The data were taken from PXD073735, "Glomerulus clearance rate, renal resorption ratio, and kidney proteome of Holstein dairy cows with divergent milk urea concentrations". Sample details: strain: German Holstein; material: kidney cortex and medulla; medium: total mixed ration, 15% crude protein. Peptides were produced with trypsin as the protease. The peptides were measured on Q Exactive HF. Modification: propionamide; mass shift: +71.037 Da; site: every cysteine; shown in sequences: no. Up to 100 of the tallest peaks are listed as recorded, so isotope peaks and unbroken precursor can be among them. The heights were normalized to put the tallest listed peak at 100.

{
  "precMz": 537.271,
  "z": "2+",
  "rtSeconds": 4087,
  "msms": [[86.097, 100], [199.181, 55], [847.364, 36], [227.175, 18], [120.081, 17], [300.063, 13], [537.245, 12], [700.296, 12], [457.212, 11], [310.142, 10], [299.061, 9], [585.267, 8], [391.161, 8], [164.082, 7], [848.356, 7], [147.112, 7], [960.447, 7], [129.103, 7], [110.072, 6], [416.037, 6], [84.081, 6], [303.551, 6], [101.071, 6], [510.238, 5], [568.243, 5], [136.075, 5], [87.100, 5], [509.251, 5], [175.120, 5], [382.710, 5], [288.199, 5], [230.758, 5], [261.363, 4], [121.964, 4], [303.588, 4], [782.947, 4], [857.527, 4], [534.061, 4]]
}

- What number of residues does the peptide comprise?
  Residues: 8.

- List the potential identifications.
  1. LLFDQFM(diox)K	strong

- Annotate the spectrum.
  imm K-NH3 = 84.081, imm L/I = 86.097, imm L/I isotope = 87.100, imm Q = 101.071, imm F = 120.081, y1-H2O = 129.103, y1 = 147.112, a2 = 199.181, b2 = 227.175, y2 = 310.142, internal FDQ = 391.161, y3 = 457.212, y4-NH3 = 568.243, y4 = 585.267, y5 = 700.296, y6 = 847.364, y7 = 960.447

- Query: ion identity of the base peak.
  The peak at m/z 86.097 is the ion imm L/I, which here means the immonium ion of leucine or isoleucine.

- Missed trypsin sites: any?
  No missed cleavages.